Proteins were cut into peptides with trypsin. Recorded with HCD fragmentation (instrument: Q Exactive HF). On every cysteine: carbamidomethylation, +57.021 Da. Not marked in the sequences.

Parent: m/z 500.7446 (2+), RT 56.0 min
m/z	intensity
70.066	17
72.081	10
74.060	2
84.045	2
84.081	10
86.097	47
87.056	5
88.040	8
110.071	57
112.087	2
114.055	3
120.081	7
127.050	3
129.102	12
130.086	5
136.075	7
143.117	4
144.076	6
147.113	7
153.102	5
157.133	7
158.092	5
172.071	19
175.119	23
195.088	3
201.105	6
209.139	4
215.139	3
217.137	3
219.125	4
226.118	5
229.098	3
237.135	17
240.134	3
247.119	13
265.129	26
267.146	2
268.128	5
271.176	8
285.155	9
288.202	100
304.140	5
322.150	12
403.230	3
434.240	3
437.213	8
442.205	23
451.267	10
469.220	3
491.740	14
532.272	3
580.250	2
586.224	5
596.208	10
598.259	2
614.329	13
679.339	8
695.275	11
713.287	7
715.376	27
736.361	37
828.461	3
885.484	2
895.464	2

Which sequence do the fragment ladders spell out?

The precursor's neutral mass is 999.475 Da, given m/z 500.7446 and charge 2+.

Starting from water plus a proton (19.018), the y series reads from the C-terminus:
y1 175.119: +156.101 = R
y2 288.202: +113.083 = L/I
y3 403.230: +115.028 = D
y4 532.272: +129.042 = E
y5 679.339: +147.067 = F
y6 736.361: +57.022 = G
What remains between the final y ion and the whole peptide (MH+)? 264.12 = perhaps T + Y (order unknown)

The b ladder begins at 1.007 (a proton) and is read from the N-terminus:
b2 265.129: +264.122 = perhaps T + Y (order unknown)
b3 322.150: +57.021 = G
b4 469.220: +147.070 = F
b5 598.259: +129.039 = E
b6 713.287: +115.028 = D
The whole peptide (MH+ - H2O) lies 269.18 above the last b ion, matching perhaps L/I + R (order unknown)

Result: <gap 264.122>GFEDLR, incomplete where a mass is shown. Any L could be I.

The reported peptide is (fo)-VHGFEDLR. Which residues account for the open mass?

The gap of 264.122 is (fo)-VH, calculated 264.122.
Total: 999.477 Da calculated, 999.475 Da from the precursor.

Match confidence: 90%
Marked peaks: 288.20 (y2), 110.07 (H immonium), 86.10 (L/I immonium), 736.36 (y6), 265.13 (b2), 175.12 (y1), 237.14 (a2), 491.74 (p-H2O++), 247.12 (b2-H2O), 322.15 (b3), 695.28 (b6-H2O), 72.08 (V immonium), 88.04 (D immonium), 271.18 (y2-NH3), 679.34 (y5), 437.21 (y7++), 713.29 (b6), 120.08 (F immonium), 158.09 (y1-NH3), 304.14 (b3-H2O), 469.22 (b4), 532.27 (y4), 195.09 (HG internal), 403.23 (y3), 598.26 (b5), 112.09 (R-NH3 immonium), 580.25 (b5-H2O), 84.05 (E-H2O immonium)